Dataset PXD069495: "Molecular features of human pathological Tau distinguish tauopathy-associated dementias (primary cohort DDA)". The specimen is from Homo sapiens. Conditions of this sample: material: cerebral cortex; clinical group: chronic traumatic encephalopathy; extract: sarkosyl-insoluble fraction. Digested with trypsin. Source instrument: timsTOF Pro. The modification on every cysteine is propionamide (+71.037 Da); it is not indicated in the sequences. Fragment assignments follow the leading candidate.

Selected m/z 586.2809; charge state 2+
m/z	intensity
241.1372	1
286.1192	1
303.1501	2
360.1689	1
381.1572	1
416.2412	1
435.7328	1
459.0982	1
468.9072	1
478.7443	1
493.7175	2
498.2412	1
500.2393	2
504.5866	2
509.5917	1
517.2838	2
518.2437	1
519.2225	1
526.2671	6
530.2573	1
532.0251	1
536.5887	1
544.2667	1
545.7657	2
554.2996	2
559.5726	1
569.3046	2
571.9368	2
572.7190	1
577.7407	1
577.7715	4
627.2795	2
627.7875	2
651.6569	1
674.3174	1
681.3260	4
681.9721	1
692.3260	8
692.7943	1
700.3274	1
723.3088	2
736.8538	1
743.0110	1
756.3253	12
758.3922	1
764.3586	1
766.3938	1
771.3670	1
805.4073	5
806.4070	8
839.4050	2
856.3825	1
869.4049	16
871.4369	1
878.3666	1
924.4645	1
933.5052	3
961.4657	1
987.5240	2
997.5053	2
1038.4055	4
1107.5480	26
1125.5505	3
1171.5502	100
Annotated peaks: precursor (1171.5502) | y7 (869.4049) | y6 (756.3253) | y6-CH4SO (692.3260) | y7-CH4SO (805.4073) | precursor-NH3^2+ (577.7715) | y8-CH4SO (933.5052) | y8 (997.5053) | y5 (627.2795) | b2 (303.1501) | b5 (674.3174) | b7 (878.3666) | b2-NH3 (286.1192) | y4 (498.2412)
Best candidate: CKLEEM[Oxidation]GFK
Probability: 99%
PTMs: oxidation on M6; Monoisotopic mass: 1170.5413 Da; Precursor error: +5.1 ppm; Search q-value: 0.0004; Measured neutral mass: 1170.547 Da; Order not shown by the fragments: M6-G7, F8-K9